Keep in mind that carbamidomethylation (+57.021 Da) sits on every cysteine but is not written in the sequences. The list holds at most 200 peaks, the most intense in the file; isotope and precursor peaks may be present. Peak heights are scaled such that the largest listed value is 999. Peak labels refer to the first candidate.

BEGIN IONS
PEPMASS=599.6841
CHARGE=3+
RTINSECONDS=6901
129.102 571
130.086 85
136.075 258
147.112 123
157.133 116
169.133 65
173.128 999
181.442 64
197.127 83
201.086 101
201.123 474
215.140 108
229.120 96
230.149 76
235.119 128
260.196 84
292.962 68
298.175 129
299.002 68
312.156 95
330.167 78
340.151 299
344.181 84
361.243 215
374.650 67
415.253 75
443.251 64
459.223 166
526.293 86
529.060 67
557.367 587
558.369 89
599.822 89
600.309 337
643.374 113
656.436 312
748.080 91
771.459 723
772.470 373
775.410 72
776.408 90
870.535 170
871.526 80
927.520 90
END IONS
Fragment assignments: y1 +K 147.112, y2 +L 260.196, y3 +T 361.243, y5 +PV 557.367, y6 +V 656.436, y7 +D 771.459, y8 +V 870.535, b2 +SI 201.123, b4 +LT 415.253, b6 +EV 643.374, b9 +VNA 927.520, y1-18 129.102, y1-17 130.086, b5-18 526.293, a2 173.128, internal-VP-28 169.133, internal-VP 197.127, internal-LT 215.140, internal-EV 229.120, internal-PVT 298.175, internal-DVP 312.156, internal-TEV 330.167, internal-LTE 344.181, internal-LTEV 443.251, y5 iso1 558.369
Peptide matches: {"SILTEVVNAVDVPVTLK": 0.99}
Modifications: none; Calculated monoisotopic mass: 1796.0295 Da; Explained intensity: 68%; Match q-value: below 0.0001; From protein: tRNA-dihydrouridine synthase B (dusB, P0ABT7); Organism: Escherichia coli; Observed mass: 1796.030 Da

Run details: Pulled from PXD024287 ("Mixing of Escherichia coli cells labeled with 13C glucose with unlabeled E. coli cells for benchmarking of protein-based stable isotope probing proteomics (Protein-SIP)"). Sample from Escherichia coli. Sample details: strain: K-12; material: cell pellet; medium: M9 minimal medium with glucose. The peptides come from proteins digested with trypsin. Acquisition: HCD on Q Exactive Plus.